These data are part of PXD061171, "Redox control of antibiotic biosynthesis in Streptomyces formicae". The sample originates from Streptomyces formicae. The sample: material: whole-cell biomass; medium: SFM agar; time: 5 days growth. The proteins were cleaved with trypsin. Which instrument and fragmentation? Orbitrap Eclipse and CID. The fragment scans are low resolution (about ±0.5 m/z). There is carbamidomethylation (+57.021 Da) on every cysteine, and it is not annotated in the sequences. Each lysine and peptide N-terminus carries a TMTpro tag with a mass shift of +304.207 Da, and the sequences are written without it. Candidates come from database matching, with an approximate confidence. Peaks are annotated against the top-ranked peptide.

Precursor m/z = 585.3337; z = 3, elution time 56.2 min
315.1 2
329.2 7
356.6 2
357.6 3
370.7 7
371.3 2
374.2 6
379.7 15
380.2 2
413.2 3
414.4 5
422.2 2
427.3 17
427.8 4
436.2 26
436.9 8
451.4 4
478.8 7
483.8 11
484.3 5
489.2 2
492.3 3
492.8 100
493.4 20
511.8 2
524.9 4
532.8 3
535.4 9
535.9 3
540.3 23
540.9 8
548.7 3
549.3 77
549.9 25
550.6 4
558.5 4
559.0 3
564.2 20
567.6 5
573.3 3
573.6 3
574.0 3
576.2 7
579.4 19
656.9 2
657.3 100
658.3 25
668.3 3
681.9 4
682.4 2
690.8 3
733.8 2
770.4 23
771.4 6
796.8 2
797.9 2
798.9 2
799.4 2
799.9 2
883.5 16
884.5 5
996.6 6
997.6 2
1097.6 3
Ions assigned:
y3 374.2
b5^2+ 379.7
b6-H2O^2+ 427.3
b6^2+ 436.2
b7-H2O^2+ 483.8
y4 489.2
a3 492.3
b7^2+ 492.8
b8-H2O^2+ or y10-H2O^2+ 540.3
y10^2+ or b8^2+ 549.3
precursor-H2O^3+ 579.4
y6 or b4 657.3
y7 770.4
y7 isotope 771.4
y8 883.5
y8 isotope 884.5
y9 996.6
y9 isotope 997.6
Assignment: TGGHTLLIPADAQR [99%]
Modifications: only the fixed ones
Formula: C70[13C]7H129N21[15N]2O23
Theoretical neutral mass: 1752.9807 Da
Mass error: -0.8 ppm
From protein: Peptidase S8/S53 domain-containing protein (KY5_5080, A0A291QEW0)
Location: 88-101
Organism: Streptomyces formicae
Order taken from the database: T1-T5, I8-A10, A12-R14